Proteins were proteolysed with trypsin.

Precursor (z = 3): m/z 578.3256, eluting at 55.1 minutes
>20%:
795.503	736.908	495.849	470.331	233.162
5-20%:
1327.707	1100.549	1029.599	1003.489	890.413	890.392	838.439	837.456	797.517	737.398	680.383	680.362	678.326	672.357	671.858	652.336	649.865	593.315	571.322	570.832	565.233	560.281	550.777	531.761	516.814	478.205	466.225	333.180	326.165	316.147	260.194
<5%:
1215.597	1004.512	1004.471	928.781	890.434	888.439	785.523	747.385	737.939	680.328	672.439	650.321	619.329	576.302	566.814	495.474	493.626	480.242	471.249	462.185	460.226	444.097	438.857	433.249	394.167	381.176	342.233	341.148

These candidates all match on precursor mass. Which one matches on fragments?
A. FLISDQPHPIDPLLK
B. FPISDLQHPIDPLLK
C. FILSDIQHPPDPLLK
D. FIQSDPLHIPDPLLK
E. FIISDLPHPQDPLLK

A, peptide FLISDQPHPIDPLLK. For the b and y ions, the match counts are 8 for A, 5 for B, 6 for C, 5 for D and 6 for E.

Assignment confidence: 99%
Ions assigned: 260.194 = y2 | 470.331 = y4 | 795.503 = y7 | 1029.599 = y9 | 680.362 = y12^2 | 736.908 = y13^2 | 576.302 = b5 | 737.398 = b13^2 | 570.832 = y10-NH3^2 | 671.858 = y12-NH3^2 | 233.162 = a2 | 316.147 = int(ISD) | 460.226 = int(QPHP) | 478.205 = int(DQPH) | 560.281 = int(PHPID) | 672.357 = y12-NH3^2 isotope